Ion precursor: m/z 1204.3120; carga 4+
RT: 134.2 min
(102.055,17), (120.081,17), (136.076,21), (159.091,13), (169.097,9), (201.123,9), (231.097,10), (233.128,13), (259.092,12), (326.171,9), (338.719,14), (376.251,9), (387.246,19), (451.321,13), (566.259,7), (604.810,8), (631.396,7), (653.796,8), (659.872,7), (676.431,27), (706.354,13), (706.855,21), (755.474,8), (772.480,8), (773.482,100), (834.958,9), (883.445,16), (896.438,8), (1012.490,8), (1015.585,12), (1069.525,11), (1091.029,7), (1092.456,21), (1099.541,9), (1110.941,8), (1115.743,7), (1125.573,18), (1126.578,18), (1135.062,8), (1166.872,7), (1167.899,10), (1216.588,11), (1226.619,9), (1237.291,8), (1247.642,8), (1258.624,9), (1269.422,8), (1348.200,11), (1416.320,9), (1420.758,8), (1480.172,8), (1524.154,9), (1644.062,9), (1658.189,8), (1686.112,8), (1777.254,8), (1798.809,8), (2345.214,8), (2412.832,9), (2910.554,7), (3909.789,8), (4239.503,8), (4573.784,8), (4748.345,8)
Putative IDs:
1. (+304.21)-AYSQEEITQGFEETGDTLY(+79.97)APY(+79.97)STHFQLQNQPPQK(+304.21)	0.50
2. (+304.21)-AYSQEEITQGFEET(+79.97)GDTLYAPY(+79.97)STHFQLQNQPPQK(+304.21)	0.05
Precursor neutral mass: 4813.219 Da
Labelled peaks (top candidate): 451.321: y1, 676.431: y3, 338.719: y3++, 773.482: y4, 387.246: y4++, 1015.585: y6, 834.958: y11++, 376.251: b1, 883.445: b5, 1012.490: b6, 1125.573: b7, 1226.619: b8, 755.474: y4-H2O, 102.055: imm E, 120.081: imm F, 136.076: imm Y, 1126.578: b7 13C

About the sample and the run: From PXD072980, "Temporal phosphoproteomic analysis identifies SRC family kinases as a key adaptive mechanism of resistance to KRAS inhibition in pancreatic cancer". Sample origin: Homo sapiens. Experimental condition: strain: Panc 04.03; material: pancreatic cancer cells. Peptides were generated by digestion with trypsin. Instrument: Orbitrap Exploris 480 (fragmentation by HCD).